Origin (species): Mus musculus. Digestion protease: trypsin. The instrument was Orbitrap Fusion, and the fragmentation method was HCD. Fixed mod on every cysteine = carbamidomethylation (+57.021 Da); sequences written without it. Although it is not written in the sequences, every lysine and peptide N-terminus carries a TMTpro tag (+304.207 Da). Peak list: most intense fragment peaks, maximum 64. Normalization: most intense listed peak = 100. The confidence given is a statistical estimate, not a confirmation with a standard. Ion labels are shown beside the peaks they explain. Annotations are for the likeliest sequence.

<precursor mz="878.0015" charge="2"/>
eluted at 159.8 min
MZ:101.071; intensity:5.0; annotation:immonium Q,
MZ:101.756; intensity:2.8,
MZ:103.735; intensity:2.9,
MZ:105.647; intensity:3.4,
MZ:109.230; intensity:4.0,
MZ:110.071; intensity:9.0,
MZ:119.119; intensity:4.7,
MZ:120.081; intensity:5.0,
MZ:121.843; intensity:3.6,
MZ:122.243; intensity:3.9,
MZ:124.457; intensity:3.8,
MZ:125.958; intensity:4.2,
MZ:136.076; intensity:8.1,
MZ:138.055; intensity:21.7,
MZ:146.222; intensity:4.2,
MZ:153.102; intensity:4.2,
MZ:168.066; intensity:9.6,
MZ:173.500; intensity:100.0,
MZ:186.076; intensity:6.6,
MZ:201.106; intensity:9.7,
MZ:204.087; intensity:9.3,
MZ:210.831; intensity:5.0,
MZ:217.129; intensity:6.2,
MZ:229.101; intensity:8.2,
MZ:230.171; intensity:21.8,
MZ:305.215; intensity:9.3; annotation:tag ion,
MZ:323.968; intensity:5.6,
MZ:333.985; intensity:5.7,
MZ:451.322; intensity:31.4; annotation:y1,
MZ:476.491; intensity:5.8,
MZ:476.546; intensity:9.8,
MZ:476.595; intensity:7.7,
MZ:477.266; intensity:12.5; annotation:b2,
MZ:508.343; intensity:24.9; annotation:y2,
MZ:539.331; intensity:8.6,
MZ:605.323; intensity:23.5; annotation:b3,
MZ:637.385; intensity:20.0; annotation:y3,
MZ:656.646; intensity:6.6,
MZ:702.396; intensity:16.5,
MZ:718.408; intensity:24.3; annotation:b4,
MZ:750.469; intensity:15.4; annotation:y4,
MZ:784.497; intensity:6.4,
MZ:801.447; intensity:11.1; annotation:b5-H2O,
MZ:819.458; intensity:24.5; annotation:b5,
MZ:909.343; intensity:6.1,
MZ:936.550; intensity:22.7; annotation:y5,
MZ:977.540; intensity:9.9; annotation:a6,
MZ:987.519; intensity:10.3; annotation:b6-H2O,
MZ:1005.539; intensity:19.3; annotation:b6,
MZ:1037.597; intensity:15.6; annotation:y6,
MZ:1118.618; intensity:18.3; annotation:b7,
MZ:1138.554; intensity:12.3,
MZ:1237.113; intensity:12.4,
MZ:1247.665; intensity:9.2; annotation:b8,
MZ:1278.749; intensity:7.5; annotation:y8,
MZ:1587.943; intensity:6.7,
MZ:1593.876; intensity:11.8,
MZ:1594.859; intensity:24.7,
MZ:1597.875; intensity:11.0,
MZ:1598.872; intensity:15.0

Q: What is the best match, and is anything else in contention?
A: GDQITWIEGK
ID confidence: high